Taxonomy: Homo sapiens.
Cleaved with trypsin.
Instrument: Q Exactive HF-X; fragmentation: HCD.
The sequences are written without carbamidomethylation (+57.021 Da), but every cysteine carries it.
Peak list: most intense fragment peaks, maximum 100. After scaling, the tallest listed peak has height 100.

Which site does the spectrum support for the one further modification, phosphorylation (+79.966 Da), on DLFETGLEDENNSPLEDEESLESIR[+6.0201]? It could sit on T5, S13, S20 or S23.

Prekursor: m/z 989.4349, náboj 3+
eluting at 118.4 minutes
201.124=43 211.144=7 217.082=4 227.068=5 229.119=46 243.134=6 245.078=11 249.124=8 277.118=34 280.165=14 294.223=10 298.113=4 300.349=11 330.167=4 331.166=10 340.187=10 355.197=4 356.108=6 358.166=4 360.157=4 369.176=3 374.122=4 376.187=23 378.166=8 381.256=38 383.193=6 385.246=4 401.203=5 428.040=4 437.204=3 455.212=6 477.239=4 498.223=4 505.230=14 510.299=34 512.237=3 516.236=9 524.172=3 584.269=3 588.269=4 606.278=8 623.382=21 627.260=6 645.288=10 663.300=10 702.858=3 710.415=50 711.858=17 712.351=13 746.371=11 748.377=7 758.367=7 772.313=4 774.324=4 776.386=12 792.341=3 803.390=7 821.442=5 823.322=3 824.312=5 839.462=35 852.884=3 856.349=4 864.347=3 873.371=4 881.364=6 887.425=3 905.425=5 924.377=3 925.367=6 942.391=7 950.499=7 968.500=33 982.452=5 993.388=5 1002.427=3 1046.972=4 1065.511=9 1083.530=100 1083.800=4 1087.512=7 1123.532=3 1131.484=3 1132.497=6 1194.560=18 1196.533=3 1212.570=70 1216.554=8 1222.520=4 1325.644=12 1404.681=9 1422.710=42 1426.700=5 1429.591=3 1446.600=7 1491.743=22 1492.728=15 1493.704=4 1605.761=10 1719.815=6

Modified at S13: DLFETGLEDENNS[+79.9663]PLEDEESLESIR[+6.0201]. With the modification on S13 there is a fit to y6 at 710.415, y9 at 1083.530 and y10 at 1212.570; with it on S20 there is not. The ion evidence from b5 at 606.278, b6 at 663.300 and b7 at 776.386 matches a modified S13 and not a modification on T5. Compatible with y6 at 710.415, y9 at 1083.530 and y10 at 1212.570: S13. Not compatible: S23.

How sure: 99%
Peak annotations: 201.124 = a2; 211.144 = internal PL; 217.082 = internal ES; 227.068 = internal ED-H2O; 229.119 = b2; 243.134 = internal LE; 245.078 = internal ED; 249.124 = internal FE-CO; 277.118 = internal FE; 294.223 = y2; 330.167 = internal ESL; 340.187 = internal PLE; 356.108 = internal EDE-H2O; 360.157 = internal FET-H2O; 374.122 = internal EDE; 376.187 = b3; 378.166 = internal FET; 381.256 = y3; 401.203 = internal ETGL; 455.212 = internal PLED; 477.239 = a4; 505.230 = b4; 510.299 = y4; 588.269 = b5-H2O; 606.278 = b5; 623.382 = y5; 645.288 = b6-H2O; 663.300 = b6; 702.858 = y12-H2O++; 710.415 = y6; 711.858 = y12++; 746.371 = y13-H3PO4++; 758.367 = b7-H2O; 776.386 = b7; 803.390 = y14-H3PO4++; 821.442 = y7-H2O; 839.462 = y7; 905.425 = b8; 968.500 = y8; 982.452 = y17-H3PO4++; 1046.972 = y18-H3PO4++; 1065.511 = y9-H2O; 1083.530 = y9; 1131.484 = b10-H2O; 1194.560 = y10-H2O; 1212.570 = y10; 1222.520 = y21-H2O++; 1325.644 = y11; 1422.710 = y12; 1446.600 = b13-H3PO4; 1605.761 = y14-H3PO4; 1719.815 = y15-H3PO4